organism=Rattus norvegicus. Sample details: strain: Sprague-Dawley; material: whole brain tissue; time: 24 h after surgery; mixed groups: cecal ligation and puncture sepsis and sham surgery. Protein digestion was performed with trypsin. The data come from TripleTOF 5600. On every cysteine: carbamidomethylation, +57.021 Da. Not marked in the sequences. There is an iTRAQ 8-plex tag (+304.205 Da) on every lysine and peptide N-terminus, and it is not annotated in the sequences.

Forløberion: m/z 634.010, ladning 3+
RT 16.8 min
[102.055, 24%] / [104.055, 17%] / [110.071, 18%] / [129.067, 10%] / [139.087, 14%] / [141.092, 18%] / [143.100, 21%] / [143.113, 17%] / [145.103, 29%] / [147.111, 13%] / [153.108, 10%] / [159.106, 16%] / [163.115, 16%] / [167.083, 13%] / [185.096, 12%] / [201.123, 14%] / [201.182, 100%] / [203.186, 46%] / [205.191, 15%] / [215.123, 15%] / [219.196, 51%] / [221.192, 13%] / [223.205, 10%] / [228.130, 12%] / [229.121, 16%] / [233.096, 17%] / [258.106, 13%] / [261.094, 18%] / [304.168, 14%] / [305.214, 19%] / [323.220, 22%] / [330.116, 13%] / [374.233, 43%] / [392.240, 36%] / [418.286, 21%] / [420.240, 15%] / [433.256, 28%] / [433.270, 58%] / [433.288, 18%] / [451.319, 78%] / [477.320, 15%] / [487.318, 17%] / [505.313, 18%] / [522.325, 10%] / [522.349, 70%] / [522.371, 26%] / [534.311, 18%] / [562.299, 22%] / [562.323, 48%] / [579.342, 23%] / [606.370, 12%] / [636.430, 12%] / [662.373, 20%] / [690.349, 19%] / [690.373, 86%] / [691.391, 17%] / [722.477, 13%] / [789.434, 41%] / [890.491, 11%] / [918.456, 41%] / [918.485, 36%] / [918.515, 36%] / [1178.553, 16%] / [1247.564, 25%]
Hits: {"QEQVEMESLAK": 0.99}
PTMs: only the fixed ones
Elemental formula: C67[13C]14H138N20[15N]2O27S
Monoisotopic mass: 1899.0233 Da
Intensity explained: 36%
Cleavages seen: 8 of 10
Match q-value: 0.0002
Taxon: Rattus norvegicus
Stretches of unproven order: M6-E7, S8-L9
Annotation:
690.37,b(3)
451.32,y(1)
522.35,y(2)
433.27,b(1)
562.32,b(2)
789.43,b(4)
918.49,b(5)
1247.56,b(8)-H2O
102.06,imm. E
662.37,a(3)
305.21,intact tag
534.31,a(2)
104.06,imm. M
1178.55,b(7)
722.48,y(4)
890.49,a(5)